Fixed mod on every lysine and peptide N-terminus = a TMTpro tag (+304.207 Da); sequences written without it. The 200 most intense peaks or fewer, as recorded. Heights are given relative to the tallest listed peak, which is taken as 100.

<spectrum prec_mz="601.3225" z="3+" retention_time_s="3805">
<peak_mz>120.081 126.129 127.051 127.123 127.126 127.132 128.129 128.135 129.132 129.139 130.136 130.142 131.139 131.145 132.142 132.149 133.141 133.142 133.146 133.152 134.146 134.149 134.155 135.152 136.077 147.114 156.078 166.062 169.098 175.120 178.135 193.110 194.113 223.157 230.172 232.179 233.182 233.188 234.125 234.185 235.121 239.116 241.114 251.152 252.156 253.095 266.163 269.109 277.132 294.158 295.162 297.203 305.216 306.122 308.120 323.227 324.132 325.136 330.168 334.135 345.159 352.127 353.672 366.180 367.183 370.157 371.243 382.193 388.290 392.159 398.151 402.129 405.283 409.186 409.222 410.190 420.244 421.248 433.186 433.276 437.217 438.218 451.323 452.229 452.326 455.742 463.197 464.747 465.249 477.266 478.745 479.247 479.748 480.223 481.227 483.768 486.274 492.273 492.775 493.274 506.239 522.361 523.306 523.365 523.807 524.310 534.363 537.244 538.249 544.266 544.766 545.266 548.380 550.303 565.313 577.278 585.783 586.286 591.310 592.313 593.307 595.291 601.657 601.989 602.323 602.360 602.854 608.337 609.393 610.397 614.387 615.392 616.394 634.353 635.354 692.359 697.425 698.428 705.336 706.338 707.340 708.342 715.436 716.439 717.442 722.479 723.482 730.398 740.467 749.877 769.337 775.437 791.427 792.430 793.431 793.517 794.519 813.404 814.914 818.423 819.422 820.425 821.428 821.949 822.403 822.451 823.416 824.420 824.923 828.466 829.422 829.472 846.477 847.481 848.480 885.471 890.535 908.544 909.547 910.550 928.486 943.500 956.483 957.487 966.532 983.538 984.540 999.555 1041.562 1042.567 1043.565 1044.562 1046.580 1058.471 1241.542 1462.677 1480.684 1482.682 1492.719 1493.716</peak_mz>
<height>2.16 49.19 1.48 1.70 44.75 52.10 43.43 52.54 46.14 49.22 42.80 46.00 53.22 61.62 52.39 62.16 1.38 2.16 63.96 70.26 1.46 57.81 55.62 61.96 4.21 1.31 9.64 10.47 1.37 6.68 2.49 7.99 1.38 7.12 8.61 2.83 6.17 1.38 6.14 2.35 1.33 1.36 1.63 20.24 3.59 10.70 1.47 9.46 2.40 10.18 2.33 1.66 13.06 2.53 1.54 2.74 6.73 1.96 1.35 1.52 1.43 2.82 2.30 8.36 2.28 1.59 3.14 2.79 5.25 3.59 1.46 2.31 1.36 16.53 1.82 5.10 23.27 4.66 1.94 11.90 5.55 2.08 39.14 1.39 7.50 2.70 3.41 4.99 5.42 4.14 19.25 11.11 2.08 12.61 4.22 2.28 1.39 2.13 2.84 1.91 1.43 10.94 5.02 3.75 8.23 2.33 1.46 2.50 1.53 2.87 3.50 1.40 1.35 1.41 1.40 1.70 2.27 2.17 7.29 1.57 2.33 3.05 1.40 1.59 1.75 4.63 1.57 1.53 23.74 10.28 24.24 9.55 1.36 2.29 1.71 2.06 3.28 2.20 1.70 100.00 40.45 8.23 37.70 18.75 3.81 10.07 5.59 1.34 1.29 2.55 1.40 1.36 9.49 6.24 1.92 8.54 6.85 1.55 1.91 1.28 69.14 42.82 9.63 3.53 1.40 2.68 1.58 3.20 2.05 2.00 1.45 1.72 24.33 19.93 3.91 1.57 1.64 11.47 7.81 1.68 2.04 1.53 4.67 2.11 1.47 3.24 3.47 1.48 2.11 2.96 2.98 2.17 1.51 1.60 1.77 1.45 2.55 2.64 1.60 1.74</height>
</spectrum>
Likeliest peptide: DGNDLHMTYK
Confidence: 99%
Mods: only the fixed ones; Calculated mass: 1800.9326 Da; Explained intensity: 79%; Backbone bonds with an ion: 9 of 9; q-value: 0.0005; Source protein: DnaJ homolog subfamily A member 2 (Dnaja2, Q9QYJ0); Position in protein: 263-272
Peak identities: 126.129 tag reporter; 127.123 tag reporter; 127.126 tag reporter; 127.132 tag reporter; 128.129 tag reporter; 128.135 tag reporter; 129.132 tag reporter; 129.139 tag reporter; 130.136 tag reporter; 130.142 tag reporter; 131.139 tag reporter; 131.145 tag reporter; 132.142 tag reporter; 132.149 tag reporter; 133.141 tag reporter; 133.142 tag reporter; 133.146 tag reporter; 133.152 tag reporter; 134.146 tag reporter; 134.149 tag reporter; 134.155 tag reporter; 135.152 tag reporter; 136.077 imm. Y; 223.157 internal LH-CO; 241.114 internal HM-CO; 251.152 internal LH; 252.156 internal LH 13C; 269.109 internal HM; 305.216 tag ion; 366.180 internal DLH; 367.183 internal DLH 13C; 370.157 internal HMT; 382.193 internal LHM; 420.244 b1; 421.248 b1 13C; 451.323 y1; 452.326 y1 13C; 477.266 b2; 478.745 b6(2+); 479.247 b6(2+) 13C; 479.748 b6(2+) 13C2; 480.223 internal NDLH; 481.227 internal NDLH 13C; 492.273 y5(2+); 544.266 b7(2+); 544.766 b7(2+) 13C; 545.266 b7(2+) 13C2; 585.783 b8-H2O(2+); 586.286 b8-H2O(2+) 13C; 591.310 b3; 592.313 b3 13C; 614.387 y2; 615.392 y2 13C; 616.394 y2 13C2; 697.425 y3-H2O; 698.428 y3-H2O 13C; 706.338 b4; 707.340 b4 13C; 708.342 b4 13C2; 715.436 y3; 716.439 y3 13C; 717.442 y3 13C2; 791.427 a5; 792.430 a5 13C; 793.431 a5 13C2; 819.422 b5; 820.425 b5 13C; 821.428 b5 13C2; 828.466 y4-H2O; 829.472 y4-H2O 13C; 846.477 y4; 847.481 y4 13C; 848.480 y4 13C2; 928.486 a6; 956.483 b6; 957.487 b6 13C; 983.538 y5; 984.540 y5 13C

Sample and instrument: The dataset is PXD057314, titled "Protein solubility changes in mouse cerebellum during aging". This sample is of Mus musculus origin. The sample: run type: fraction series; material: cerebellum; fraction: 64. The digesting enzyme was trypsin. These are HCD spectra acquired on Orbitrap Exploris 480.